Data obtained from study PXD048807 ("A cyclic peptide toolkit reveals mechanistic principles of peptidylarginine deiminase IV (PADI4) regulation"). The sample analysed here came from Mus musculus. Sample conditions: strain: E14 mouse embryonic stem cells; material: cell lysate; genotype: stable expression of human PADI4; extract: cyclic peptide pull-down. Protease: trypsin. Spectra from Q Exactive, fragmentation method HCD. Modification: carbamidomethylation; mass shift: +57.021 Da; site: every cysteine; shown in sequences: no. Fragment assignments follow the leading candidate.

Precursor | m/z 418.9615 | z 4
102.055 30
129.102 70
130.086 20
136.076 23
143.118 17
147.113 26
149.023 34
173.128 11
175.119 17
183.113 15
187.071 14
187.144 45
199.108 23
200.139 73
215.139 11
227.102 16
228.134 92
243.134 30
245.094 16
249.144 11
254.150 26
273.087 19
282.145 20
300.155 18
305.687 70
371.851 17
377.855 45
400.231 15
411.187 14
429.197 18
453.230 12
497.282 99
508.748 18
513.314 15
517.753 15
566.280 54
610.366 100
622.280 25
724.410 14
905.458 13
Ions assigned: 147.11 [y1+], 905.46 [y7+], 453.23 [y7++], 517.75 [y8++], 566.28 [y9++], 377.86 [y9+++], 187.07 [b2+], 300.16 [b3+], 429.20 [b4+], 129.10 [y1-H2O+], 130.09 [y1-NH3+], 508.75 [y8-H2O++], 282.15 [b3-H2O+], 411.19 [b4-H2O+], 102.06 [a1+]
Candidate: EGLELPEDEEEKKK
Estimated confidence: almost certain, 99%
Elemental formula: C71H117N17O29; Calculated mass: 1671.8203 Da; Intensity explained: 32%; Cleavages seen: 7 of 13; Neutral mass: 1671.817 Da; Order taken from the database: E1-G2, D8-K13